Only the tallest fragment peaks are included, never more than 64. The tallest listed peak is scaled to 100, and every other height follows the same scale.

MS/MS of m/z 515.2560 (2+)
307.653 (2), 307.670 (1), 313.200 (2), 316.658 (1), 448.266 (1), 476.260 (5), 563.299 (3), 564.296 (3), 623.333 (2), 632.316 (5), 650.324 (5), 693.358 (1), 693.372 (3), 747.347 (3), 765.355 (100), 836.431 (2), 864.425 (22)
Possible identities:
1) RGVYSSDVF | 99%
Modifications: none | Monoisotopic mass: 1028.4927 Da | Precursor mass error: +4.6 ppm | Matched intensity: 93% | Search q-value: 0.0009 | Source protein: Ceruloplasmin (Cp, Q61147) | Protein positions: 1003-1011 | Taxon: Mus musculus | Measured neutral mass: 1028.497 Da | Order not fixed by the main ion series: R1-V3
Explained peaks:
ion	m/z
b3	313.20
b6-H2O++	316.66
a4	448.27
b4	476.26
b5	563.30
b6-H2O	632.32
b6	650.32
b7-H2O	747.35
b7	765.36
a8	836.43
b8	864.43

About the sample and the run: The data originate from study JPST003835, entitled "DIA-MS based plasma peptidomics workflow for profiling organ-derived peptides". The sample analysed here came from Mus musculus. Experimental condition: material: plasma; extract: endogenous peptide extract. Note that the peptides were measured with no protease digestion. Data acquired on timsTOF HT.